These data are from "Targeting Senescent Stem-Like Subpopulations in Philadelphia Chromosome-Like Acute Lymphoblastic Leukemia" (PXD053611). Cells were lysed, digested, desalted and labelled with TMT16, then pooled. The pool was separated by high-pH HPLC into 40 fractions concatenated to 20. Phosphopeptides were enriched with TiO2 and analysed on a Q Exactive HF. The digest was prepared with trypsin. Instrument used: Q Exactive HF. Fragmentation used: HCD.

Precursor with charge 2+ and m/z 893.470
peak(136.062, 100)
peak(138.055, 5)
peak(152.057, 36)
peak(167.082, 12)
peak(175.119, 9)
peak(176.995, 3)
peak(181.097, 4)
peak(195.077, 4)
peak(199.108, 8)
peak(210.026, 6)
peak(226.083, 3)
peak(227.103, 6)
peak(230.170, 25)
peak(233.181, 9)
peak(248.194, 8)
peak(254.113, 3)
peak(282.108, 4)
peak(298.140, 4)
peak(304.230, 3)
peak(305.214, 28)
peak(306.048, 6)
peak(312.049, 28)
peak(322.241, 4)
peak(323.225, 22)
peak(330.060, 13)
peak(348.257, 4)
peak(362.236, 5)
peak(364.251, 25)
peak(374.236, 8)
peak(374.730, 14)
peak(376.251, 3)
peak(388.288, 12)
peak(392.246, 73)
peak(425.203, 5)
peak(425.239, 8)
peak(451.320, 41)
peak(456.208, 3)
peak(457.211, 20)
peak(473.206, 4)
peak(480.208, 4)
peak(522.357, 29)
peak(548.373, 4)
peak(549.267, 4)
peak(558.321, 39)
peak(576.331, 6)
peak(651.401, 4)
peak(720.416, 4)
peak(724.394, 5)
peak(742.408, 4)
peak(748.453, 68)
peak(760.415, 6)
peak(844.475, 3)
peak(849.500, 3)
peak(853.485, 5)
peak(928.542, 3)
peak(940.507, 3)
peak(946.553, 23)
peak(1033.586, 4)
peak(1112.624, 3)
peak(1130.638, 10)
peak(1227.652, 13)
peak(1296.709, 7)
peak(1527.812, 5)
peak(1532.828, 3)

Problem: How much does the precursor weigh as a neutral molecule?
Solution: That works out to 1784.925 Da: (m/z − 1.00728) × 2.

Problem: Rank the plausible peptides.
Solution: [TMTpro]-SPS[Phospho]PSPTPEAK[TMTpro] (high)

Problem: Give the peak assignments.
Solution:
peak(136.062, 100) ?
peak(138.055, 5) ?
peak(152.057, 36) ?
peak(167.082, 12) ?
peak(175.119, 9) ?
peak(176.995, 3) ?
peak(181.097, 4) internal PT-H2O
peak(195.077, 4) ?
peak(199.108, 8) internal PT
peak(210.026, 6) ?
peak(226.083, 3) ?
peak(227.103, 6) internal PE
peak(230.170, 25) ?
peak(233.181, 9) ?
peak(248.194, 8) ?
peak(254.113, 3) ?
peak(282.108, 4) ?
peak(298.140, 4) internal PEA
peak(304.230, 3) ?
peak(305.214, 28) cleaved tag
peak(306.048, 6) ?
peak(312.049, 28) ?
peak(322.241, 4) ?
peak(323.225, 22) ?
peak(330.060, 13) ?
peak(348.257, 4) ?
peak(362.236, 5) ?
peak(364.251, 25) a1
peak(374.236, 8) ?
peak(374.730, 14) ?
peak(376.251, 3) ?
peak(388.288, 12) ?
peak(392.246, 73) b1
peak(425.203, 5) internal PTPE
peak(425.239, 8) ?
peak(451.320, 41) y1
peak(456.208, 3) ?
peak(457.211, 20) ?
peak(473.206, 4) ?
peak(480.208, 4) ?
peak(522.357, 29) y2
peak(548.373, 4) ?
peak(549.267, 4) ?
peak(558.321, 39) b3-H3PO4
peak(576.331, 6) ?
peak(651.401, 4) y3
peak(720.416, 4) ?
peak(724.394, 5) ?
peak(742.408, 4) b5-H3PO4
peak(748.453, 68) y4
peak(760.415, 6) ?
peak(844.475, 3) prec-H3PO4++
peak(849.500, 3) y5
peak(853.485, 5) ?
peak(928.542, 3) y6-H2O
peak(940.507, 3) b7-H3PO4
peak(946.553, 23) y6
peak(1033.586, 4) y7
peak(1112.624, 3) y8-H2O
peak(1130.638, 10) y8
peak(1227.652, 13) ?
peak(1296.709, 7) y10-H3PO4
peak(1527.812, 5) ?
peak(1532.828, 3) ?

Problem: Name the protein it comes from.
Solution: SWI/SNF complex subunit SMARCC2 (Smarcc2, Q6PDG5), residues 302 to 312.